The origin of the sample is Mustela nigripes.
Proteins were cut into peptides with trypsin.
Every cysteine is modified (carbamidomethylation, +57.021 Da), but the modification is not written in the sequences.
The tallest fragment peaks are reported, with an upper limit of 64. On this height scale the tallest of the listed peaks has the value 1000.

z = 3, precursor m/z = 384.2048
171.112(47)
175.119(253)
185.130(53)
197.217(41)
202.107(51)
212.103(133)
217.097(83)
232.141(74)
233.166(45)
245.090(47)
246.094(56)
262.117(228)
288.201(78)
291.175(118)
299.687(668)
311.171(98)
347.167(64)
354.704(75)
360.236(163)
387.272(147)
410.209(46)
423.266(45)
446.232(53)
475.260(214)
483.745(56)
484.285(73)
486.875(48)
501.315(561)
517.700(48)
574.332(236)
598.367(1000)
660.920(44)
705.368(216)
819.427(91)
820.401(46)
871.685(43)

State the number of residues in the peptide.
Residue count: 10.

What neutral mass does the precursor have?
1149.593 Da, which is the difference m/z − 1.00728 multiplied by 3.

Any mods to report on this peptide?
Modifications to report: none.

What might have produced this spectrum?
ALFNMVDGRK
Probability: 0.99

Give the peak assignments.
360.236 y3, 475.260 y4, 574.332 y5, 705.368 y6, 819.427 y7, 410.209 y7++, 483.745 y8++, 185.130 b2, 446.232 b4

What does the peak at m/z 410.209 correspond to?
Ion y7++ is the peak at m/z 410.209: the last 7 residues (NMVDGRK), charge 2+.

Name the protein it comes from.
5'-nucleotidase, cytosolic IB (NT5C1B, M3YQF0, Mustela putorius), residues 336 to 345.